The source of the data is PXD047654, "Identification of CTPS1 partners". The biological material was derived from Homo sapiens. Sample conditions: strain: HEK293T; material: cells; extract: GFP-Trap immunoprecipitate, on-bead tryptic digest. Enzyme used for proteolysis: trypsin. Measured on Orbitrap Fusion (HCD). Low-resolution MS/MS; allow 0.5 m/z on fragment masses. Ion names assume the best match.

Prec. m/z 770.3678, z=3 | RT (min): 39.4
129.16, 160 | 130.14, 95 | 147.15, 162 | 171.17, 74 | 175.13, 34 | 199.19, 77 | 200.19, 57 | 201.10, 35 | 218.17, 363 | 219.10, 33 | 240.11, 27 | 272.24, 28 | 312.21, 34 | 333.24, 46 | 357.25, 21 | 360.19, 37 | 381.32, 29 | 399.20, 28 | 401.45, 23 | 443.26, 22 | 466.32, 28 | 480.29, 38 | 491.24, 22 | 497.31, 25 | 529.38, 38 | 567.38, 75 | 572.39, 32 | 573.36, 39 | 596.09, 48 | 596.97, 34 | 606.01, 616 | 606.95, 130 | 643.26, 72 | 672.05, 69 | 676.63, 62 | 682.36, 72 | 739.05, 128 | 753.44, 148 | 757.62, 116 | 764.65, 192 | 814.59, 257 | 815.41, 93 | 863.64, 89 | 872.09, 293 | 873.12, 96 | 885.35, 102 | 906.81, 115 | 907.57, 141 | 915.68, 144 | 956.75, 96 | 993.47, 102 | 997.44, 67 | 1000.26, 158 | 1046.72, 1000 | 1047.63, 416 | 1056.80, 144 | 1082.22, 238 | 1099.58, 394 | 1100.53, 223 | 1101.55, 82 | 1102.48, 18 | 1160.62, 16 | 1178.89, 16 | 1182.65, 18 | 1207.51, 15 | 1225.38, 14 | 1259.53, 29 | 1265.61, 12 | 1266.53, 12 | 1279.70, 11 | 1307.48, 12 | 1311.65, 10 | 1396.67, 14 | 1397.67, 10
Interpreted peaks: 1046.72 b18^2, 606.01 y11^2, 1099.58 b9, 218.17 y2, 872.09 b15^2, 814.59 b14^2, 1082.22 b19^2, 1100.53 b9 M+1, 764.65 precursor-H2O^3, 147.15 y1, 915.68 b16^2, 906.81 b16-H2O^2 or b16-NH3^2, 885.35 b7, 567.38 y5, 682.36 y6, 643.26 b5, 672.05 b11^2, 333.24 y3, 480.29 y4, 399.20 y7^2, 497.31 b4-NH3, 443.26 b7^2, 357.25 a3
Peptide call: VREEEIEVDSRVADN[+0.9840]SFDAK, probability 98%
Modifications: deamidation on N15
Chemical formula: C96H153N27O39
Monoisotopic mass: 2308.0819 Da
Error: -0.1 ppm
Explained intensity: 58%
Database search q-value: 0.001
Protein: Nucleolar and coiled-body phosphoprotein 1 (NOLC1, Q14978)
Taxon: Homo sapiens
Measured neutral mass: 2308.082 Da
Order not fixed by the main ion series: V1-E5, I6-E7, V8-D9, S10-R11, V12-A13